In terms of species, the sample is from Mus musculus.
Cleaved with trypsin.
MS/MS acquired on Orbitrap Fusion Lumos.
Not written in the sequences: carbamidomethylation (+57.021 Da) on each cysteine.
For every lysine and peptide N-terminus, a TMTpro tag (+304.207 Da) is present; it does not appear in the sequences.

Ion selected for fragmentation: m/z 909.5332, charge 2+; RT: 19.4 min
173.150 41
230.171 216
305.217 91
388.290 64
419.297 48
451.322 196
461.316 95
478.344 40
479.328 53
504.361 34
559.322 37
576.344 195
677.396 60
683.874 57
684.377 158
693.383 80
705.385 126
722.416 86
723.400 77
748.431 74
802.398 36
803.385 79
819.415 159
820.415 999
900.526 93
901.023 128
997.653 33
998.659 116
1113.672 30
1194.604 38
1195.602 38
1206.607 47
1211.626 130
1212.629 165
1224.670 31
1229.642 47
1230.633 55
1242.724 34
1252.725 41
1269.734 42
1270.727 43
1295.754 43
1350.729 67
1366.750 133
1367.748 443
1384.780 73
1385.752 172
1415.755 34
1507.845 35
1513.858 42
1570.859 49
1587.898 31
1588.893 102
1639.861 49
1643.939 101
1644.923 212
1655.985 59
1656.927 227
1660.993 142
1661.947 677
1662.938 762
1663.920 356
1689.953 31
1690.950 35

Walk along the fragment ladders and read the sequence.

For precursor m/z 909.5332 and charge 2+: neutral mass 1817.052 Da.

From a start of water plus a proton (19.018), the y ions read from the C-terminal end:
y1 451.322: +432.304 = K(+304.21)
y3 998.659: +547.337 = tentatively D + K(+304.21), order unknown
y4 1113.672: +115.013 = D
y5 1242.724: +129.052 = E
How far from the last y ion to MH+? 575.34 = tentatively D + R, after taking off the terminal +304.21, order unknown

Start at 1.007 (a proton) and follow the b series from the N-terminus:
b1 461.316: +460.309 = R with the terminal +304.21
b2 576.344: +115.028 = D
b3 705.385: +129.041 = E
b4 820.415: +115.030 = D
b5 1252.725: +432.310 = K(+304.21)
b6 1367.748: +115.023 = D
How far from the last b ion to MH+ minus water? 432.30 = K(+304.21)

The match is RDEDKDK (calculated mass 1817.046 Da).

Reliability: high, 99%
Peak labels: 305.22 (intact tag), 451.32 (y1), 461.32 (b1), 559.32 (b2-NH3), 576.34 (b2), 677.40 (a3), 684.38 (b6++), 705.39 (b3), 802.40 (b4-H2O), 803.39 (b4-NH3), 820.42 (b4), 900.53 (precursor-H2O++), 901.02 (precursor-NH3++), 998.66 (y3), 1113.67 (y4), 1242.72 (y5), 1252.73 (b5), 1350.73 (b6-NH3), 1367.75 (b6)